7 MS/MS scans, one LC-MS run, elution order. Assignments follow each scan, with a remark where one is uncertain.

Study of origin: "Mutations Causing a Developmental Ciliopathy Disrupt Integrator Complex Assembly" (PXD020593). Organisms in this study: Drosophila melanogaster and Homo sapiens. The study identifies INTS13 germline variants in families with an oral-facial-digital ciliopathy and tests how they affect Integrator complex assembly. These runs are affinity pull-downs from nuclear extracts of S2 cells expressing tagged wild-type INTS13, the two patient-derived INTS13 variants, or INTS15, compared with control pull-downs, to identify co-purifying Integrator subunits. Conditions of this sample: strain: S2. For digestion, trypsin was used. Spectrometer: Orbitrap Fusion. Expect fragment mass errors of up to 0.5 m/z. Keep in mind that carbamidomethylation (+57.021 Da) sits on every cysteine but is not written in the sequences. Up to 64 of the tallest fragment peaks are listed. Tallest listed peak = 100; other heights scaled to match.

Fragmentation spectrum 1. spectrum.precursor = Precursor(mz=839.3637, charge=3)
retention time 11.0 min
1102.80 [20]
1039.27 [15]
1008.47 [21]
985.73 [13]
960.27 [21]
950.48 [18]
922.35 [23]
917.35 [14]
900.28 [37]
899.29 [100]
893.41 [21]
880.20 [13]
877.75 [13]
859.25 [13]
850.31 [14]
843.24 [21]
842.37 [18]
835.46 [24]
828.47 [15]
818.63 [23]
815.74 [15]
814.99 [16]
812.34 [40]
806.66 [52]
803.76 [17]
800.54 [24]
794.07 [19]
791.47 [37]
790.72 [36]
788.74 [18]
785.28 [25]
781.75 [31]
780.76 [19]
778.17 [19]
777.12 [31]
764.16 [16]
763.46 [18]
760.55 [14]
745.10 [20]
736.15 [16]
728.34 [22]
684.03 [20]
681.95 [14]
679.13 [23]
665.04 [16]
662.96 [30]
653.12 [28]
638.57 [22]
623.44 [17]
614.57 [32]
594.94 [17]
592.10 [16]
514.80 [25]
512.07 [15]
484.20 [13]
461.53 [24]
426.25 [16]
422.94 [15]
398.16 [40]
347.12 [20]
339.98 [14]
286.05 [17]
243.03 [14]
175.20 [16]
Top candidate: SGPRPGGGAGGAMN[+0.9840]STNM[+15.9949]GGGGGGGGGGGPR
Match confidence: weak, 40%
Other candidates: SGPRPGGGAGGAM[+15.9949]NSTN[+0.9840]MGGGGGGGGGGGPR [very weak, 25%]; SGPRPGGGAGGAM[+15.9949]N[+0.9840]STNMGGGGGGGGGGGPR [very weak, 20%]; none of these [very weak, 15%]
These differ only in where the modification sits.
Observed mass: 2515.069 Da
Ions assigned (first sequence):
mz,ion
175.20,y1
398.16,b4
426.25,b11^2
728.34,y10
785.28,y11
791.47,y29^3
842.37,y12
899.29,y13
900.28,y13+i
922.35,b12

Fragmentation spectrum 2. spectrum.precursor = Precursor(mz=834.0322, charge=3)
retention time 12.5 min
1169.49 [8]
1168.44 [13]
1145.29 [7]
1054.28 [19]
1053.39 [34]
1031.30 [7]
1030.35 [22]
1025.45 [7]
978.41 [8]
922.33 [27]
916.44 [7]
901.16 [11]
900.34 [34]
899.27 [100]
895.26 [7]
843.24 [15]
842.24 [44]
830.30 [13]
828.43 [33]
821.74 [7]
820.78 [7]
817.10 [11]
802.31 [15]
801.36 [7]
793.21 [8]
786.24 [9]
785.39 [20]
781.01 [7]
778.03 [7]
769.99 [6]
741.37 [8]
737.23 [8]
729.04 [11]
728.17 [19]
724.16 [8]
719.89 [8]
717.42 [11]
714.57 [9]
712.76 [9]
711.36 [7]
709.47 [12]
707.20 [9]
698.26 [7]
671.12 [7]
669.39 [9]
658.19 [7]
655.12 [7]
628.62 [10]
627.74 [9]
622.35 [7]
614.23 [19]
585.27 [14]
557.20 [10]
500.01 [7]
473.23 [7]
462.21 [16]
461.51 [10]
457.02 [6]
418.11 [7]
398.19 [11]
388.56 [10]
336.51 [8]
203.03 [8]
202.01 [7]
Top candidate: SGPRPGGGAGGAMN[+0.9840]STNMGGGGGGGGGGGPR
Match confidence: weak, 60%
Other candidates: SGPRPGGGAGGAMNSTN[+0.9840]MGGGGGGGGGGGPR [very weak, 35%]
These differ only in where the modification sits.
Observed mass: 2499.075 Da
Ions assigned (first sequence):
mz,ion
398.19,b4
557.20,y7
614.23,y8
628.62,b15^2
671.12,y9
724.16,y18^2
728.17,y10
729.04,y10+i
737.23,b9
785.39,y11
786.24,y11+i
801.36,b18^2
820.78,b19-H2O^2
830.30,b19^2
842.24,y12
843.24,y12+i
899.27,y13
900.34,y13+i
922.33,b12
1025.45,a13
1030.35,y14
1031.30,y14+i
1053.39,b13
1054.28,b13+i
1168.44,b14

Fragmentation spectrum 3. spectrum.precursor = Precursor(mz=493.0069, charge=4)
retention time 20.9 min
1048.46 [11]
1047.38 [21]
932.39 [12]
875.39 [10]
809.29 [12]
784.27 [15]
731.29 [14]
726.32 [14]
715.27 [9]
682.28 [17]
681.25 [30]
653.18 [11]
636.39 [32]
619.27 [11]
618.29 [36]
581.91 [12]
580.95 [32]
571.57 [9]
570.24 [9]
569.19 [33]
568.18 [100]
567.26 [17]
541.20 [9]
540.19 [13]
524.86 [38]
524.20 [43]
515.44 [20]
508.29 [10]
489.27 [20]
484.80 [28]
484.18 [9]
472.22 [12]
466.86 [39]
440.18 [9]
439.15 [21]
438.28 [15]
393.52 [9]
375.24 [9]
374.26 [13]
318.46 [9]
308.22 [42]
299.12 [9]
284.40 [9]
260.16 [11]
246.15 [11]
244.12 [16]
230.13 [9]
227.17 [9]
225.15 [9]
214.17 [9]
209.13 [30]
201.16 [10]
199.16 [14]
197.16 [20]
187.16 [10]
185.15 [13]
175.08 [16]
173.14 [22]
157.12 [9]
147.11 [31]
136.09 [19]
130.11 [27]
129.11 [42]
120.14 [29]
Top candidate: AHVMEIQLN[+0.9840]GGSIEDKVK
Match confidence: strong, 90%
PTMs: deamidation on N9 | Error: -0.1 ppm | Observed mass: 1967.998 Da
Ions assigned:
mz,ion
129.11,y1-H2O
147.11,y1
209.13,b2
246.15,y2
308.22,b3
374.26,y3
438.28,y8^2
439.15,b4
440.18,b4+i
466.86,y9^2
472.22,y4-NH3
489.27,y4
524.20,y10^2
540.19,a5
567.26,b11-H2O^2
568.18,b5
569.19,b5+i
580.95,y11^2
618.29,y5
619.27,y5+i
681.25,b6
682.28,b6+i
731.29,y6
809.29,b7
875.39,y8
932.39,y9
1047.38,y10
1048.46,y10+i

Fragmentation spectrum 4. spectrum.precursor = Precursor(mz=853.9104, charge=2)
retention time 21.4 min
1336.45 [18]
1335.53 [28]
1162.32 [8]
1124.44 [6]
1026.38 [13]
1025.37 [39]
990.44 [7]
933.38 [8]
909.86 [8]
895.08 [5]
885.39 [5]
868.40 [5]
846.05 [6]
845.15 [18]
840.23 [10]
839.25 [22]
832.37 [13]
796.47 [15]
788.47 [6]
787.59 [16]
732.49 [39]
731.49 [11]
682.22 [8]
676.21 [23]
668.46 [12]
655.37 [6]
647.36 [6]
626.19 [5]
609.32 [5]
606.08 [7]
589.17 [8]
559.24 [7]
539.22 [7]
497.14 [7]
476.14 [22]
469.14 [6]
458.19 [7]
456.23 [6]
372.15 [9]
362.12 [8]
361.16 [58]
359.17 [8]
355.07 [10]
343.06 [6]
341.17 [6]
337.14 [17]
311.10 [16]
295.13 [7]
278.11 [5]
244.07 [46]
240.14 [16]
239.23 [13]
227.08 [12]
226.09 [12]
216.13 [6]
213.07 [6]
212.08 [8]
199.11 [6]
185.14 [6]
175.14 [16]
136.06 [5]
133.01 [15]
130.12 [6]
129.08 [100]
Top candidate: DQKPNVWYSLN[+0.9840]GER
Match confidence: very strong, 98%
PTMs: deamidation on N11 | Error: +0.1 ppm | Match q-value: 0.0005 | Observed mass: 1705.806 Da
Ions assigned:
mz,ion
136.06,Y immonium
175.14,y1
216.13,a2
226.09,b2-H2O
227.08,b2-NH3
244.07,b2
343.06,y3-H2O
355.07,b3-NH3
361.16,y3
362.12,y3+i
372.15,b3
458.19,y4-H2O
469.14,b4
476.14,y4
589.17,y5
668.46,y11^2
676.21,y6
682.22,b6
732.49,y12^2
796.47,y13^2
839.25,y7
840.23,y7+i
845.15,prec-H2O^2
868.40,b7
1025.37,y8
1026.38,y8+i
1124.44,y9
1335.53,y11
1336.45,y11+i

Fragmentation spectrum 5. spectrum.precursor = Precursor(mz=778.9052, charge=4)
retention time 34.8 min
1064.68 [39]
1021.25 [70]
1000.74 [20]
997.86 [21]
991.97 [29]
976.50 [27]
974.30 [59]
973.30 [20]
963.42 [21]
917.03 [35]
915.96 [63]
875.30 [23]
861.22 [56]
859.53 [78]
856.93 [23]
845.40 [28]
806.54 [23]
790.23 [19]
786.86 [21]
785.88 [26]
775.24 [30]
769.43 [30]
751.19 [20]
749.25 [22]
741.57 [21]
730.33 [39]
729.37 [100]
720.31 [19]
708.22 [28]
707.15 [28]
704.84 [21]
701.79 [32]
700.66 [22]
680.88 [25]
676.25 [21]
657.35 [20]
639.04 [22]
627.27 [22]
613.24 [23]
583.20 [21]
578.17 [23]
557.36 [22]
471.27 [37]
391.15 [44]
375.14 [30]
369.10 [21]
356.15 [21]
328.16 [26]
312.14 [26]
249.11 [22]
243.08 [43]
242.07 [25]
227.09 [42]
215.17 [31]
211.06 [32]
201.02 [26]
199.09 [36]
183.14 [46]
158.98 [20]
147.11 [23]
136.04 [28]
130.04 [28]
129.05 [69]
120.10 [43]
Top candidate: GGGALSAVAATQSPIIFIGTGEHIDDLEPFK as its M+1 isotope
Match confidence: very strong, 98%
PTMs: none | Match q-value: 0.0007 | Observed mass: 3111.592 Da (M+1 peak)
Ions assigned:
mz,ion
120.10,F immonium
129.05,y1-H2O
147.11,y1
243.08,b4
328.16,a5
356.15,b5
391.15,y3
557.36,y9^2
613.24,b8
729.37,y13^2
785.88,y14^2
845.40,y7-H2O
856.93,b19^2
859.53,y15^2
915.96,y16^2
976.50,y8
1021.25,y18^2
1064.68,y19^2

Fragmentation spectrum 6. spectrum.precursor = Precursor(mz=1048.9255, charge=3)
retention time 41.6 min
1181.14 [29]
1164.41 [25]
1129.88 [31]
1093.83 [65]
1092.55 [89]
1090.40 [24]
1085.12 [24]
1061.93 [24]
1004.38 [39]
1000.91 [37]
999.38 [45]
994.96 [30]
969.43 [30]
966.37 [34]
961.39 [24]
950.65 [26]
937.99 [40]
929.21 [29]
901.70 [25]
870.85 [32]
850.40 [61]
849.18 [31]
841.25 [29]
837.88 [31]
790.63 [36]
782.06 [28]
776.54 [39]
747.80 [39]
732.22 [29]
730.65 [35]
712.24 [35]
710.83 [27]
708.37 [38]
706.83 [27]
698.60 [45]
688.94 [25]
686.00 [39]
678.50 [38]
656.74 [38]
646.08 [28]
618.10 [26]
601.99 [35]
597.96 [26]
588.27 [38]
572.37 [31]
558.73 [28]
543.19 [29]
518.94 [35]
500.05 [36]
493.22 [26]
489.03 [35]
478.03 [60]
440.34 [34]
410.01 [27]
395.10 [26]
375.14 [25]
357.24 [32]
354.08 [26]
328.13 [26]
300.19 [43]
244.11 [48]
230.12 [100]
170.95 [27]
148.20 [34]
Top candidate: unknown
Observed mass: 3143.755 Da

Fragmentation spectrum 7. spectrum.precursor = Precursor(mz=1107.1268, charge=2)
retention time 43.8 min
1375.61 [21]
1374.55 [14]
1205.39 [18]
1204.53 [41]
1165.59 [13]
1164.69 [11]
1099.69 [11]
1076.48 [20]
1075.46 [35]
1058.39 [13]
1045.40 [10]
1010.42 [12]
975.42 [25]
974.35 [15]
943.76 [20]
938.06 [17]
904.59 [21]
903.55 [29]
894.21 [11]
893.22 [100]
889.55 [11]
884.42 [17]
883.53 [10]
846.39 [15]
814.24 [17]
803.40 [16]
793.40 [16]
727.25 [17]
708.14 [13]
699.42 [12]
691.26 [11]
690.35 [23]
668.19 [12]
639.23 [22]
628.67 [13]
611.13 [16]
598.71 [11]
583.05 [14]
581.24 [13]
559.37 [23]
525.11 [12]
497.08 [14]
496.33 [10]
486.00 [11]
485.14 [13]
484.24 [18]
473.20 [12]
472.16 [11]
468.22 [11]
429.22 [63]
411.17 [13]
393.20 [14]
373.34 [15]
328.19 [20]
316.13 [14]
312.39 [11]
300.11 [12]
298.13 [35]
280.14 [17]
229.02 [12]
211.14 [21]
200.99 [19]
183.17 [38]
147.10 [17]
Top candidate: LDVTPLSLGIETAGGVMSVLIK
Match confidence: very strong, 99%
PTMs: none | Error: +0.1 ppm | Observed mass: 2212.239 Da
Ions assigned:
mz,ion
147.10,y1
211.14,b2-H2O
229.02,b2
300.11,a3
328.19,b3
373.34,y3
411.17,b4-H2O
429.22,b4
559.37,y5
639.23,b6
690.35,y6
691.26,y6+i
846.39,y8
893.22,y18^2
903.55,y9
904.59,y9+i
943.76,y19^2
1075.46,y11
1076.48,y11+i
1204.53,y12
1205.39,y12+i